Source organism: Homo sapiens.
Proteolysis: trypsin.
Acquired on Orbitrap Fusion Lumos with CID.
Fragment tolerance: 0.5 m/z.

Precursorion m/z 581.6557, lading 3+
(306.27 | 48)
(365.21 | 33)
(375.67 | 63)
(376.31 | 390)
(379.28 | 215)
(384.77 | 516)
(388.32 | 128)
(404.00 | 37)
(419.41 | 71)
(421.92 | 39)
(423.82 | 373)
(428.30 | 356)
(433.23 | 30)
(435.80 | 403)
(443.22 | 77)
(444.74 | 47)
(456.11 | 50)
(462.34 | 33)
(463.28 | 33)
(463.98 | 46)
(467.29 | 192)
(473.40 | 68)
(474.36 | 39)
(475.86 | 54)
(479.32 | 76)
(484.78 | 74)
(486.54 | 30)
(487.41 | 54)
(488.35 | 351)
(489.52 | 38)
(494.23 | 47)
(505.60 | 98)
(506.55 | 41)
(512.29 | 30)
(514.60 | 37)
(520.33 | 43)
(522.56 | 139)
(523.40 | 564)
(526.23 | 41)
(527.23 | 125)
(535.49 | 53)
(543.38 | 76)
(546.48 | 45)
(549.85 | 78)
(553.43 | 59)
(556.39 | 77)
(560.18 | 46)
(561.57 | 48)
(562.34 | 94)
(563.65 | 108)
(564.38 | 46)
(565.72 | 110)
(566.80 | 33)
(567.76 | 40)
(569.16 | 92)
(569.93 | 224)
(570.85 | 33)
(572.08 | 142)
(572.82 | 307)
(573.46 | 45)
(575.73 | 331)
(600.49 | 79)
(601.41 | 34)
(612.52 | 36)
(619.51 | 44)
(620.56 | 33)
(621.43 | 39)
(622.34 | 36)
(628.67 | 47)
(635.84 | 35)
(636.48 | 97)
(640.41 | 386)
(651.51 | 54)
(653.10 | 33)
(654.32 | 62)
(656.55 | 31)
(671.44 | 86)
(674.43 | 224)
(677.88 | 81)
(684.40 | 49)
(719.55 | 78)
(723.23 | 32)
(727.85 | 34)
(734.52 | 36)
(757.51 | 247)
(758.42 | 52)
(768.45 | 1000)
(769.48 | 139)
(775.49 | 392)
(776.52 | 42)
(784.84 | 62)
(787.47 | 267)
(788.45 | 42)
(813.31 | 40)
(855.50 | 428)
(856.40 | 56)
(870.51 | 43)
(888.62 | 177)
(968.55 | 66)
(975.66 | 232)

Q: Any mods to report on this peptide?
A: Yes, it bears a TMT 6/10/11-plex tag on the N-terminus.

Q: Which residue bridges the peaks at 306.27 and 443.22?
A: Peak-to-peak difference 136.95; matches histidine (H), residue mass 137.06.

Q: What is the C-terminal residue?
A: Residue: arginine (R).

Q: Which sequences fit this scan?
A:
1. [TMT6plex]-LLSMTLSPDLHMR - very strong

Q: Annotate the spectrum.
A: 306.27 [y2]; 384.77 [y6(2+)]; 388.32 [b5(2+)]; 428.30 [y7(2+) or a2]; 435.80 [b6-H2O(2+)]; 443.22 [y3]; 488.35 [b7(2+)]; 543.38 [b3]; 556.39 [y4]; 575.73 [parent-H2O(3+)]; 671.44 [y5]; 674.43 [b4]; 757.51 [b5-H2O]; 758.42 [b5-H2O 13C]; 768.45 [y6]; 769.48 [y6 13C]; 775.49 [b5]; 776.52 [b5 13C]; 855.50 [y7]; 856.40 [y7 13C]; 888.62 [b6]; 968.55 [y8]; 975.66 [b7]